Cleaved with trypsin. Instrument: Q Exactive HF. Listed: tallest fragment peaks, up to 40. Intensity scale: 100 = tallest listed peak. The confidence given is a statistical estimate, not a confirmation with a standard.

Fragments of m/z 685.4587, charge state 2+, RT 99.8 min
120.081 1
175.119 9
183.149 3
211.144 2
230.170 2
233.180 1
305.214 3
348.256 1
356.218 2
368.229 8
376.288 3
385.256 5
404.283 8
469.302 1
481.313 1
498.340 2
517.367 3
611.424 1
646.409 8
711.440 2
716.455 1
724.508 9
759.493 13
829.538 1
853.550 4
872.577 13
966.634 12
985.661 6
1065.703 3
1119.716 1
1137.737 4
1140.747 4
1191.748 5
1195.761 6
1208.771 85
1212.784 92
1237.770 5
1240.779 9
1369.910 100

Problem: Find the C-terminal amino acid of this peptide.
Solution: R, that is, arginine.

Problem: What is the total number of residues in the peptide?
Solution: Residue count: 9.

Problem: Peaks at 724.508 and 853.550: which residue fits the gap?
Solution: The difference is 129.042, which corresponds to glutamate (E), residue mass 129.043.

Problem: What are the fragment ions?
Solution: {"175.119": "y1 +R", "385.256": "y3 +PI", "498.340": "y4 +L", "611.424": "y5 +L", "724.508": "y6 +L", "853.550": "y7 +E", "966.634": "y8 +I", "404.283": "b1 +[TMTpro]-V", "517.367": "b2 +I", "646.409": "b3 +E", "759.493": "b4 +L", "872.577": "b5 +L", "985.661": "b6 +L", "368.229": "y3-NH3", "481.313": "y4-NH3", "376.288": "a1", "1369.910": "precursor", "356.218": "int(IEL)", "469.302": "int(IELL)", "305.214": "tag ion"}

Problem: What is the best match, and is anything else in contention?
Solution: [TMTpro]-VIELLLPIR (99%)

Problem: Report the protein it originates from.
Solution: Tetratricopeptide repeat protein 38 (Ttc38, D4ACL2), residues 437 to 445 (other genes whose proteins hold it: 1).

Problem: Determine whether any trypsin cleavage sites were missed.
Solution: Missed cleavages: none.

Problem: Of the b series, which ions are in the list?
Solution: b1, b2, b3, b4, b5 and b6.